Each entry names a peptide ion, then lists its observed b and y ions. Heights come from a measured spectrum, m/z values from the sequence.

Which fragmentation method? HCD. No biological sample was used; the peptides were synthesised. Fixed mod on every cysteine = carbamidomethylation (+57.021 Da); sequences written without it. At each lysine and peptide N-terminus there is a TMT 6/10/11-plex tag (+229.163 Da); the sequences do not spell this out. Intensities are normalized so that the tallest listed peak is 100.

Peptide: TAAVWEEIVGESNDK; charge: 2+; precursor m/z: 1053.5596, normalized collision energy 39
```
331.22,25 b1
376.28,87 y1
402.26,46 b2
473.29,100 b3
491.30,11 y2
572.36,77 b4
605.35,8 y3
692.38,21 y4
758.44,19 b5
821.42,7 y5
878.44,40 y6
887.48,29 b6
977.51,20 y7
1016.53,43 b7
1090.59,13 y8
1129.61,17 b8
1219.64,8 y9
1228.68,9 b9
1348.68,8 y10
1534.76,12 y11
```

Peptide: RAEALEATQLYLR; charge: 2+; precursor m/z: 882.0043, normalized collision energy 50
```
175.12,100 y1
288.20,10 y2
386.27,21 b1
450.26,67 b6 2+
451.27,8 y3
457.31,4 b2
485.78,27 b7 2+
536.30,7 b8 2+
586.35,29 b3
657.39,21 b4
692.41,5 y5
770.47,14 b5
864.49,10 y7
899.51,45 b6
970.55,12 b7
1071.60,9 b8
1177.66,4 y10
```

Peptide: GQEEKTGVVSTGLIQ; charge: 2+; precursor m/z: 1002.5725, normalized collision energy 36
```
147.08,25 y1
260.16,20 y2
287.19,5 b1
415.25,4 b2
430.27,2 y4
544.29,10 b3
594.83,25 b7 2+
644.37,52 b8 2+
673.34,8 b4
693.90,46 b9 2+
737.42,27 b10 2+
787.94,18 b11 2+
795.45,3 y13 2+
816.45,100 b12 2+
873.00,51 b13 2+
873.50,68 y9
929.54,12 b14 2+
1030.59,7 b5
1131.64,3 b6
1188.66,6 b7
1287.73,8 b8
1386.80,6 b9
1631.90,3 b12
```

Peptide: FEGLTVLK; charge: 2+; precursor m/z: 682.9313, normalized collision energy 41
```
376.28,100 y1
377.24,57 b1
489.36,81 y2
506.28,68 b2
563.30,69 b3
588.43,37 y3
676.39,64 b4
689.48,42 y4
777.43,85 b5
802.56,8 y5
859.58,26 y6
876.50,41 b6
988.62,18 y7
989.59,25 b7
```

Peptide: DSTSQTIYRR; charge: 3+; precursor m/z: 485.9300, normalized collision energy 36
```
175.12,100 y1
304.19,7 y4 2+
345.20,22 b1
432.23,31 b2
462.26,11 y7 2+
494.28,22 y3
512.78,8 y8 2+
533.28,56 b3
556.30,66 y9 2+
607.37,11 y4
620.31,57 b4
641.34,20 b9 2+
708.42,15 y5
748.37,29 b5
849.42,18 b6
1125.56,10 b8
```